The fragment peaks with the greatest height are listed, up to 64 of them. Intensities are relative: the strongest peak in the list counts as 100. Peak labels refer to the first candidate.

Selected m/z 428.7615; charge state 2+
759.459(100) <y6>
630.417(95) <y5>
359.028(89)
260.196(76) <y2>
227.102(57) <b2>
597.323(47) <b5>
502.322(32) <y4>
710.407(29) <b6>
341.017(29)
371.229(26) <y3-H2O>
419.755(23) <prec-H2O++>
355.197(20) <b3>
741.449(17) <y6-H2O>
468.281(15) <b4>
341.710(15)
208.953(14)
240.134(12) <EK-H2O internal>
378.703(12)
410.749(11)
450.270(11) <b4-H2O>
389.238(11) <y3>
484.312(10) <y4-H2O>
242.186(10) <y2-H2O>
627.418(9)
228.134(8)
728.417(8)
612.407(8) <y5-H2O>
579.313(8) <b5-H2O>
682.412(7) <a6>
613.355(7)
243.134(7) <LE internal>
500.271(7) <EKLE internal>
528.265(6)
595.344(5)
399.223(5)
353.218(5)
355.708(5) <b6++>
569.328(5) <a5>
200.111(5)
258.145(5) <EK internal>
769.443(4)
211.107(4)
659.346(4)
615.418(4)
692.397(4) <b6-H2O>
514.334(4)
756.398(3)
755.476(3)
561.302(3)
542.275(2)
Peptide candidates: {"PEKLELK": 0.99}
Chemical formula: C39H69N9O12
Calculated monoisotopic mass: 855.5066 Da
Precursor mass error: +2.2 ppm
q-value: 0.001
Neutral mass: 855.508 Da
Stretches of unproven order: none

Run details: Proteolysis was carried out with trypsin. Precursors were fragmented using HCD; instrument: Orbitrap Exploris 480.